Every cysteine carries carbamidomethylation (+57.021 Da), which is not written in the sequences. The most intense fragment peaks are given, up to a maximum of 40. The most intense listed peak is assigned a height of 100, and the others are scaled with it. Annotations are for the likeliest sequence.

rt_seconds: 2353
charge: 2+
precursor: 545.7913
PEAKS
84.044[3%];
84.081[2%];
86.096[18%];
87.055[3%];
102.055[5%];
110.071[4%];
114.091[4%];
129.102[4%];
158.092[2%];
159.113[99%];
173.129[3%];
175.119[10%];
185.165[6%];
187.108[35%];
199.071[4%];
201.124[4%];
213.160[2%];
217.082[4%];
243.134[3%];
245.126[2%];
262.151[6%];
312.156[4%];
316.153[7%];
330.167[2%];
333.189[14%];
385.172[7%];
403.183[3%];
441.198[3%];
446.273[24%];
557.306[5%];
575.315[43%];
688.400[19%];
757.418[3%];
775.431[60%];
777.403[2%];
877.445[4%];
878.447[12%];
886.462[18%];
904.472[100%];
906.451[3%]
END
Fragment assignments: 175.119 [y1], 262.151 [y2], 333.189 [y3], 446.273 [y4], 575.315 [y5], 688.400 [y6], 775.431 [y7], 904.472 [y8], 187.108 [b2], 316.153 [b3], 403.183 [b4], 158.092 [y1-NH3], 245.126 [y2-NH3], 557.306 [y5-H2O], 757.418 [y7-H2O], 886.462 [y8-H2O], 385.172 [b4-H2O], 159.113 [a2], 173.129 [int. SI-CO], 199.071 [int. ES-H2O], 201.124 [int. SI], 217.082 [int. ES], 243.134 [int. IE], 312.156 [int. ESI-H2O], 330.167 [int. ESI], 84.044 [imm(E-H2O)], 86.096 [imm(L/I)], 102.055 [imm(E)]
Suggested sequence: SVESIELASR, high
Chemical formula: C45H79N13O18
Theoretical neutral mass: 1089.5666 Da
Intensity explained: 91%
Bonds covered: 8 of 9
Species: Toxoplasma gondii
Neutral mass: 1089.568 Da
Order taken from the database: S1-V2

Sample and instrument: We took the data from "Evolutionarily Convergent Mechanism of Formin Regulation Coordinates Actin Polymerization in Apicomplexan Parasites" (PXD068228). The biological material was derived from Toxoplasma gondii ME49. Experimental condition: strain: ME49; extract: in-gel tryptic digest. The protease here was trypsin. The instrument was Orbitrap Eclipse.